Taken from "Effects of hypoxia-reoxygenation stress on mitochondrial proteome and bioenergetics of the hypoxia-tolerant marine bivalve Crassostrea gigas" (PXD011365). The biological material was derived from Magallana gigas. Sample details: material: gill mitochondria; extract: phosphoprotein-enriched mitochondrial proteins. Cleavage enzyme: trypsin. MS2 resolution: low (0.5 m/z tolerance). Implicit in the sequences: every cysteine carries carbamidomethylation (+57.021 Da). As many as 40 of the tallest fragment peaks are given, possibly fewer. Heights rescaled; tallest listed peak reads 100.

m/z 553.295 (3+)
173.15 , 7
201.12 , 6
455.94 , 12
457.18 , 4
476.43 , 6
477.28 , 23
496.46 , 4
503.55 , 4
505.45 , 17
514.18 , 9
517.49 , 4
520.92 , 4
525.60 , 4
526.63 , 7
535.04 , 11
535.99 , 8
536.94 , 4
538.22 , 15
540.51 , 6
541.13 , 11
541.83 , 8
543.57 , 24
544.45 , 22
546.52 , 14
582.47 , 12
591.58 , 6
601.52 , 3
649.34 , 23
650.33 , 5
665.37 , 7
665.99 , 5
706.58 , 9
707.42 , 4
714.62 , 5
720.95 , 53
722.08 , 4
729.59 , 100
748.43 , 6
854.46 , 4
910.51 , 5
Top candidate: TVQKPGGLEVTAGSDAK
Chance of being right: 90%
PTMs: none; Chemical formula: C70H120N20O26; Calculated monoisotopic mass: 1656.8683 Da; Intensity explained: 56%; Bonds covered: 7 of 16; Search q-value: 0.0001; Measured neutral mass: 1656.863 Da; Order taken from the database: T1-V2, P5-E9, T11-A12, G13-D15, A16-K17
Matched peaks: a(2) at 173.15 | b(9)(2+) at 455.94 | y(5) at 477.28 | b(10)(2+) at 505.45 | b(12)-H2O(2+) at 582.47 | b(12)(2+) at 591.58 | y(13)(2+) at 601.52 | y(7) at 649.34 | y(14)(2+) at 665.37 | b(15)(2+) at 720.95 | y(15)(2+) at 729.59 | y(8) at 748.43 | b(9) at 910.51